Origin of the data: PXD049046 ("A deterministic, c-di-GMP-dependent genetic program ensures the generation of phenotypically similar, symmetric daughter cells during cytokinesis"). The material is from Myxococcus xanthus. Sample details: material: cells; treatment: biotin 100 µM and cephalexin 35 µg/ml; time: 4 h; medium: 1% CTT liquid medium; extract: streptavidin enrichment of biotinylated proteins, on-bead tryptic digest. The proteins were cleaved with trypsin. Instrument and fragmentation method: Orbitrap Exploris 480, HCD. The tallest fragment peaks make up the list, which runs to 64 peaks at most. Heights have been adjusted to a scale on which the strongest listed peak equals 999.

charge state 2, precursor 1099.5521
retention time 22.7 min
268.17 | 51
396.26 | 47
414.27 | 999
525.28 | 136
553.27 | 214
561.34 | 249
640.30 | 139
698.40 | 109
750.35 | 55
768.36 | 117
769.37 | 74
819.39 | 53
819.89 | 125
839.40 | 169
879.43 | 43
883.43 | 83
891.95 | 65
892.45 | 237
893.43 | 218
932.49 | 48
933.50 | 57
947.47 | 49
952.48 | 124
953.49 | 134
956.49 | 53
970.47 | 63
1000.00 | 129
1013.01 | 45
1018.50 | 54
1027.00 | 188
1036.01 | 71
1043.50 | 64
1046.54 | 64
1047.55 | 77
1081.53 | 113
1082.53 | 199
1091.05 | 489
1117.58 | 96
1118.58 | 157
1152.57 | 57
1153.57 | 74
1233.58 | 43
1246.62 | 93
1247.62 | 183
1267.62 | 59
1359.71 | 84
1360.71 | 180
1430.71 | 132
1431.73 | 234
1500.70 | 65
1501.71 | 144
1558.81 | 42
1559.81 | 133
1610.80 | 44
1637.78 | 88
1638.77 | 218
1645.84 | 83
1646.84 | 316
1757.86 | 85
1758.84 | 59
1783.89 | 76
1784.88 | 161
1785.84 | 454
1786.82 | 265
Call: LSSQHSQALEANYAHFPGLK (firm, 99%)
Mods: none
Chemical formula: C98H148N28O30
Mass error: -0.9 ppm
Bond coverage: 12 of 19
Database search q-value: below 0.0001
Observed mass: 2197.090 Da
Ion assignments:
- 268.17: int PGL
- 396.26: y4-H2O+
- 414.27: y4+
- 525.28: a5+
- 553.27: b5+
- 561.34: y5+
- 640.30: b6+
- 698.40: y6+
- 750.35: b7-H2O+
- 768.36: b7+
- 819.39: b15++
- 839.40: b8+
- 883.43: y16-NH3++
- 891.95: y16++
- 932.49: y8+
- 933.50: y8+ M+1
- 947.47: y17-NH3++
- 952.48: b9+
- 953.49: b9+ M+1
- 1046.54: y9+
- 1047.55: y9+ M+1
- 1081.53: b10+
- 1117.58: y10+
- 1152.57: b11+
- 1153.57: b11+ M+1
- 1246.62: y11+
- 1359.71: y12+
- 1500.70: b14+
- 1558.81: y14+
- 1637.78: b15+
- 1645.84: y15+